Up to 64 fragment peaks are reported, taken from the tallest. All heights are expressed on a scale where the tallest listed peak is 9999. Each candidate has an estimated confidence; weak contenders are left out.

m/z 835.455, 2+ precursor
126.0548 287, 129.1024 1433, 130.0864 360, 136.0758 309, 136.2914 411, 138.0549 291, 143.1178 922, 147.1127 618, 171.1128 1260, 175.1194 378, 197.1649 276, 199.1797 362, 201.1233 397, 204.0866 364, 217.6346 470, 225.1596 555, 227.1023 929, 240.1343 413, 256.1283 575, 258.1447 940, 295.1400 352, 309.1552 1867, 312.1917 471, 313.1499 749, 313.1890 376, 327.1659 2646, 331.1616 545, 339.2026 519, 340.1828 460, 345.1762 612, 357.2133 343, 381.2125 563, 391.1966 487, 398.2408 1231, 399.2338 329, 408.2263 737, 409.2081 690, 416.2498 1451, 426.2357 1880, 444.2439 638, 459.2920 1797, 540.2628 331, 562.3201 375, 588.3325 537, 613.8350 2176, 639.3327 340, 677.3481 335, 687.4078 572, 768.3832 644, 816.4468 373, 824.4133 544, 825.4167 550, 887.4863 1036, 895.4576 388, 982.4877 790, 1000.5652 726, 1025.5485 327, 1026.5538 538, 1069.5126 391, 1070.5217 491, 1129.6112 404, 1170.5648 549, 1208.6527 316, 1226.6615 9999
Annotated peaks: {"y1-H2O": 129.1024, "y1-NH3": 130.0864, "a2": 143.1178, "y1": 147.1127, "b2": 171.1128, "internal LS": 201.1233, "internal PE": 227.1023, "b3-H2O": 240.1343, "b3": 258.1447, "internal PSK": 313.1890, "b4-H2O": 327.1659, "b4": 345.1762, "a5": 416.2498, "b5-H2O": 426.2357, "b5": 444.2439, "y4": 459.2920, "internal PEIAE": 540.2628, "y5": 588.3325, "y11++": 613.8350, "internal PEIAEV": 639.3327, "y6": 687.4078, "y7": 816.4468, "y8": 887.4863, "y9": 1000.5652, "y10": 1129.6112, "y11-H2O": 1208.6527, "y11": 1226.6615}
Candidate: GLSSVPEIAEVEPSKK
Confidence: almost certain
Next best: -
Mods: none | Calculated mass: 1668.8934 Da | Explained intensity: 63% | Bonds covered: 12 of 15 | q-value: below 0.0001 | Protein match: Microtubule-associated protein 2 (MAP2, P11137)

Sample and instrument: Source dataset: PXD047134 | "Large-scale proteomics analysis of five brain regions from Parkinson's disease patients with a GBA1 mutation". Species: Homo sapiens. Experimental condition: material: brain tissue; clinical group: idiopathic Parkinson's disease. The peptides result from digestion with trypsin. Tandem mass spectra were obtained on Q Exactive HF by means of HCD fragmentation.